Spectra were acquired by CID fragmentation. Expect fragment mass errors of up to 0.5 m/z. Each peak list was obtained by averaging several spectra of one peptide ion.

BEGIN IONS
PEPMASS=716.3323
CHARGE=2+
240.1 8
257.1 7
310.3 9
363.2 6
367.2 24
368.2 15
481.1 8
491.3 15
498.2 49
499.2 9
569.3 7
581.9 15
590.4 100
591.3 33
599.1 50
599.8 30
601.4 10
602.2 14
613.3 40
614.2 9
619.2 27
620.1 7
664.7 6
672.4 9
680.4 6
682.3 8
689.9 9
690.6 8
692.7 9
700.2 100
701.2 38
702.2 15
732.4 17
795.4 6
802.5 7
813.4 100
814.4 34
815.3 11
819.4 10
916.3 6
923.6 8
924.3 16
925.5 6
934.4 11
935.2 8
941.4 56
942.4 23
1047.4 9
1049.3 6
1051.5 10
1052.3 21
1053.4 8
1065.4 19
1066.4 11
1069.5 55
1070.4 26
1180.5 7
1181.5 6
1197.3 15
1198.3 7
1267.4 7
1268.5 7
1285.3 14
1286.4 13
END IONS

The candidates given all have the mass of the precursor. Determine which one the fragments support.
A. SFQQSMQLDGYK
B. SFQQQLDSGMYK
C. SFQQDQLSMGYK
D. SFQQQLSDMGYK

SFQQQLSDMGYK, candidate D. Series b and y, matched ions: 11 for A, 15 for B, 13 for C and 19 for D.

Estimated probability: 99%
Ions assigned: 310.3 -> y2 +YK, 367.2 -> y3 +G, 498.2 -> y4 +M, 613.3 -> y5 +D, 700.2 -> y6 +S, 813.4 -> y7 +L, 941.4 -> y8 +Q, 1069.5 -> y9 +Q, 599.1 -> y10(2+) +Q, 363.2 -> b3 +SFQ, 491.3 -> b4 +Q, 619.2 -> b5 +Q, 732.4 -> b6 +L, 819.4 -> b7 +S, 934.4 -> b8 +D, 1065.4 -> b9 +M, 481.1 -> y4-17, 682.3 -> y6-18, 795.4 -> y7-18, 924.3 -> y8-17, 1051.5 -> y9-18, 1180.5 -> y10-17, 590.4 -> y10-18(2+), 601.4 -> b5-18, 602.2 -> b5-17, 802.5 -> b7-17, 916.3 -> b8-18, 1047.4 -> b9-18, 1267.4 -> b11-18, 499.2 -> y4 isotope, 614.2 -> y5 isotope, 620.1 -> b5 isotope, 701.2 -> y6 isotope, 814.4 -> y7 isotope, 942.4 -> y8 isotope, 1066.4 -> b9 isotope, 1070.4 -> y9 isotope, 1181.5 -> y10-17 isotope